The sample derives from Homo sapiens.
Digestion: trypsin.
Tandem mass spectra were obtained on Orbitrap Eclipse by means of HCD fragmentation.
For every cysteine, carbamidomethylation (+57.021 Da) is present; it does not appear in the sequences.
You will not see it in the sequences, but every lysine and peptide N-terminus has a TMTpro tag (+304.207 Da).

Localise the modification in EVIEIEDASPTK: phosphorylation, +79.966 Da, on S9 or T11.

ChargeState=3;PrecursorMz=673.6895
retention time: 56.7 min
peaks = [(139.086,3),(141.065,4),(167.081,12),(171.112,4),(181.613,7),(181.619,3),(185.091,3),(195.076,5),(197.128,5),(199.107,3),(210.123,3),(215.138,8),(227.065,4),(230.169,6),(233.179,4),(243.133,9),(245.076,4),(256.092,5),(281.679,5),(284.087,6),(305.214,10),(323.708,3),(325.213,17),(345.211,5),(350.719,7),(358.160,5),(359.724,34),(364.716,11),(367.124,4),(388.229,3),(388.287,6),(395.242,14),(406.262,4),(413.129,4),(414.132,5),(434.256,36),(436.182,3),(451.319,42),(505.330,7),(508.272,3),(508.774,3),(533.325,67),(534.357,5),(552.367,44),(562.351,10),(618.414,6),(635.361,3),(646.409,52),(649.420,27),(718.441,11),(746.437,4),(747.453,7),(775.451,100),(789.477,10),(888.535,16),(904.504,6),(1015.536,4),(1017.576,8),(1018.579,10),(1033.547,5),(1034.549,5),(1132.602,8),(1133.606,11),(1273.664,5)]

A modification at S9 accounts for y3^2 at 325.213, y2 at 552.367 and y3 at 649.420, whereas one at T11 does not. The peptide is EVIEIEDAS[Phospho]PTK, with the modification on S9.

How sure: 0.99
Explained peaks:
y1 +K 451.319
y2 +T 552.367
y3 +P 649.420
y3^2 325.213
b1 +E 434.256
b2 +V 533.325
b3 +I 646.409
b4 +E 775.451
b5 +I 888.535
b6 +E 1017.576
b7 +D 1132.602
y2-H2O 534.357
y4-H3PO4 718.441
y4-H3PO4^2 359.724
y5-H3PO4 789.477
y5-H3PO4^2 395.242
y6-H3PO4 904.504
y7-H3PO4 1033.547
a1 406.262
a2 505.330
a3 618.414
a4 747.453
PT-CO internal 171.112
PT internal 199.107
IE-CO internal 215.138
ED-H2O internal 227.065
IE internal 243.133
ED internal 245.076
IED internal 358.160
whole tag 305.214
b6 iso1 1018.579
y7-H3PO4 iso1 1034.549
b7 iso1 1133.606